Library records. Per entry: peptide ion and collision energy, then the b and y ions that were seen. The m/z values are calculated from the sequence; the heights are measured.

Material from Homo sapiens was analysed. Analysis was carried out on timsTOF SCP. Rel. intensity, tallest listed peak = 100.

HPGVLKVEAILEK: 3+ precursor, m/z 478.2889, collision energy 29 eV
[504.2929,100] [b5]
[648.4003,80] [y12^2]
[632.3879,49] [b6]
[389.2395,46] [y3]
[466.2716,44] [b9^2]

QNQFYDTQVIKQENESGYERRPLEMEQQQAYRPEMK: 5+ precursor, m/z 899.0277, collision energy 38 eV
[823.4131,100] [y6]
[371.1674,91] [b3]
[894.4502,80] [y7]
[518.2358,64] [b4]
[243.1088,60] [b2]
[933.4368,35] [b15^2]
[1022.5088,9] [y8]

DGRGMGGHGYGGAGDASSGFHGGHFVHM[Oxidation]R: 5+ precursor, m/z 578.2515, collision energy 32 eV
[523.2170,100] [b11^2]
[547.2590,91] [y9^2]
[705.3501,87] [y5]
[353.1787,87] [y5^2]
[587.2463,85] [b13^2]
[494.7063,81] [b10^2]
[771.8546,81] [y14^2]
[673.2706,80] [b15^2]
[384.6639,79] [b8^2]
[413.1747,72] [b9^2]
[692.8200,68] [y12^2]
[708.7891,64] [b16^2]
[615.7571,59] [b14^2]
[631.2617,59] [b7]
[551.7278,58] [b12^2]
[893.3973,58] [y17^2]
[322.1544,54] [y2]
[517.2188,54] [b5]
[768.3206,49] [b8]
[988.4054,43] [b10]
[825.3420,37] [b9]
[899.4305,29] [y7]
[956.4519,29] [y8]
[459.2133,28] [y3]
[842.4090,28] [y6]
[829.3680,27] [y15^2]

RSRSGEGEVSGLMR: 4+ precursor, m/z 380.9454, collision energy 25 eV
[365.6832,100] [b7^2]
[430.2045,78] [b8^2]
[419.2435,64] [y3]
[306.1594,57] [y2]
[551.7654,53] [b11^2]
[476.2650,48] [y4]
[561.2664,37] [y11^2]
[859.4017,26] [b8]
[563.2970,18] [y5]

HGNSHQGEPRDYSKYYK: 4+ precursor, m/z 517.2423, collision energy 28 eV
[310.1761,100] [y2]
[733.3138,95] [b13^2]
[610.3090,93] [y9^2]
[424.1757,77] [b8^2]
[767.3702,62] [y12^2]
[331.1437,49] [b6^2]
[396.1626,44] [b4]
[533.2215,37] [b5]
[473.2395,32] [y3]
[797.3613,30] [b14^2]

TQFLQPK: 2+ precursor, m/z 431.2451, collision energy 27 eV
[372.2242,100] [y3]
[485.3082,83] [y4]
[632.3766,74] [y5]
[244.1656,59] [y2]
[618.3246,59] [b5]
[230.1135,51] [b2]
[760.4352,43] [y6]
[377.1819,14] [b3]

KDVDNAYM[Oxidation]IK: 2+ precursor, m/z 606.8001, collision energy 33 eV
[755.3756,100] [y6]
[643.3046,97] [b6]
[458.2245,94] [b4]
[407.2323,93] [y3]
[806.3679,70] [b7]
[969.4710,66] [y8]
[1084.4979,10] [y9]